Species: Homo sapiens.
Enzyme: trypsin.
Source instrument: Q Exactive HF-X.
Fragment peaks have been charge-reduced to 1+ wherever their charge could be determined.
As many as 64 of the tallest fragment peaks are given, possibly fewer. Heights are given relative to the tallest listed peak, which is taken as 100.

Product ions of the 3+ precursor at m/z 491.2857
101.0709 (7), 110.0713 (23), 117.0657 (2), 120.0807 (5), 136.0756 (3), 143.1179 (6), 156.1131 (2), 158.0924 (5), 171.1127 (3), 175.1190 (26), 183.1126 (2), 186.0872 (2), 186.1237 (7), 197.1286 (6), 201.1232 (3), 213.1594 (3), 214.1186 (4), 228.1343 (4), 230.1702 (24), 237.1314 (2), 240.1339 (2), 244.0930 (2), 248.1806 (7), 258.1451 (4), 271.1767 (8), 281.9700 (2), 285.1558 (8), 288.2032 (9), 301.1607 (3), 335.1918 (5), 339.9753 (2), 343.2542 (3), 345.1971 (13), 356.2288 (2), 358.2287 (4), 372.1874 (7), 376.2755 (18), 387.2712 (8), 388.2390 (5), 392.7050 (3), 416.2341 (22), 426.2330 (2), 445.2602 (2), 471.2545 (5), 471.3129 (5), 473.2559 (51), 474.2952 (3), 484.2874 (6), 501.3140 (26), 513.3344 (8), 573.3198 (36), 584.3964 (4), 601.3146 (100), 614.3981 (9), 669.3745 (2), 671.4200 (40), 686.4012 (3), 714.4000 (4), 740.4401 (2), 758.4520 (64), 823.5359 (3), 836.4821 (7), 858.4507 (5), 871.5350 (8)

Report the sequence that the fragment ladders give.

Precursor neutral mass is 1470.835 Da (m/z 491.2857, charge state 3+).

y series, read from the C-terminus, beginning at water plus a proton (19.018):
y1 175.1190: +156.1012 = R
y2 288.2032: +113.0842 = L/I
y3 387.2712: +99.0680 = V
y4 501.3140: +114.0428 = N
y5 614.3981: +113.0841 = L/I
y6 671.4200: +57.0219 = G
y7 758.4520: +87.0320 = S
y8 871.5350: +113.0830 = L/I
Subtracting the last y ion from MH+: 600.31 = residues left unassigned

b ladder (N-terminus first), start = proton (1.007):
b1 345.1971: +344.1898 = D with the terminal +229.16
b2 416.2341: +71.0370 = A
b3 473.2559: +57.0218 = G
b4 601.3146: +128.0587 = Q
b5 714.4000: +113.0854 = L/I
b7 858.4507: +144.0507 = a gap that fits G + S (order open)

The match is [TMT6plex]-DAGQISGLNVLR (calculated mass 1470.836 Da). The ladders do not distinguish L from I.

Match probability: 0.99
Ion assignments:
101.0709  Imm-Q
143.1179  GL-CO internal
158.0924  y_1-NH3
171.1127  GL internal
175.1190  y_1
183.1126  IS-H2O internal
186.0872  GQ internal
186.1237  NV-CO internal
201.1232  IS internal
213.1594  VL internal
214.1186  NV internal
228.1343  LN internal
230.1702  tag ion
240.1339  ISG-H2O internal
258.1451  ISG internal
271.1767  y_2-NH3
285.1558  GLN internal
288.2032  y_2
345.1971  b_1
372.1874  SGLN internal
387.2712  y_3
388.2390  a_2
416.2341  b_2
445.2602  a_3
473.2559  b_3
484.2874  y_4-NH3
501.3140  y_4
573.3198  a_4
601.3146  b_4
614.3981  y_5
671.4200  y_6
686.4012  a_5
714.4000  b_5
740.4401  y_7-H2O
758.4520  y_7
858.4507  b_7
871.5350  y_8